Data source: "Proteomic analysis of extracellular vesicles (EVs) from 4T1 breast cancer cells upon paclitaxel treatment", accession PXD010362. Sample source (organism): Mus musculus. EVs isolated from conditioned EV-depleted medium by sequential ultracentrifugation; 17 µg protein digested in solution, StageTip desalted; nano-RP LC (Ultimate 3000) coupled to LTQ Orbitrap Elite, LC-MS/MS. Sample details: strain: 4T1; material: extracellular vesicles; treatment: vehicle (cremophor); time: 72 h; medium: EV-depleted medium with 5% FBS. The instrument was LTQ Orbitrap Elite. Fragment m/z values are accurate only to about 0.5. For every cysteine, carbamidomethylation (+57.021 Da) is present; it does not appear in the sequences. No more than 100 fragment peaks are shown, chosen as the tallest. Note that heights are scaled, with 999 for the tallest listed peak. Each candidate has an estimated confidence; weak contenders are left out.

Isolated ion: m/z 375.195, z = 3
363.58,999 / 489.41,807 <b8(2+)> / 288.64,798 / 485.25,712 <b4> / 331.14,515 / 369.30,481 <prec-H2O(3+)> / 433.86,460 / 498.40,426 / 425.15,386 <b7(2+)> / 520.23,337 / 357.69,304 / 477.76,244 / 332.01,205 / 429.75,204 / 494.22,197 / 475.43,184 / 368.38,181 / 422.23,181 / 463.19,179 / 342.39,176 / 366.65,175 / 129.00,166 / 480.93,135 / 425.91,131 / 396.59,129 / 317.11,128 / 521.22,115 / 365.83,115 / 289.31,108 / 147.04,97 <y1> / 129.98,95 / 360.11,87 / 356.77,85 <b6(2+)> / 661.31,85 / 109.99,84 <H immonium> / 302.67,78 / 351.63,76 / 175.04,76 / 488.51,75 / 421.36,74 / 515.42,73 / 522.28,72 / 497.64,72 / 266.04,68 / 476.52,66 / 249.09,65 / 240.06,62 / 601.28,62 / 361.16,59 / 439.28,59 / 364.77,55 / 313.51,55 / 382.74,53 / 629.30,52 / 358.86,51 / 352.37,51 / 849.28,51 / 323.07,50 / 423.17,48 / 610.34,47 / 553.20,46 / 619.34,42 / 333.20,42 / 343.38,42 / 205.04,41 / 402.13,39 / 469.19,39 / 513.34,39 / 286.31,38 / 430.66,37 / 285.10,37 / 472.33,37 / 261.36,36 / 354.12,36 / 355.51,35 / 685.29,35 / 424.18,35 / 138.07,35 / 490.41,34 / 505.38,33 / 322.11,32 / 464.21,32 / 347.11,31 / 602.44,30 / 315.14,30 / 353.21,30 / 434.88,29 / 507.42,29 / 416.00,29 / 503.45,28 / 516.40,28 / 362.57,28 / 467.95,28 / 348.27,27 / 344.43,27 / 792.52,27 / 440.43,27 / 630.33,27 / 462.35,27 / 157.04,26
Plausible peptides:
1. (ac)-SFHANLHQK, 40%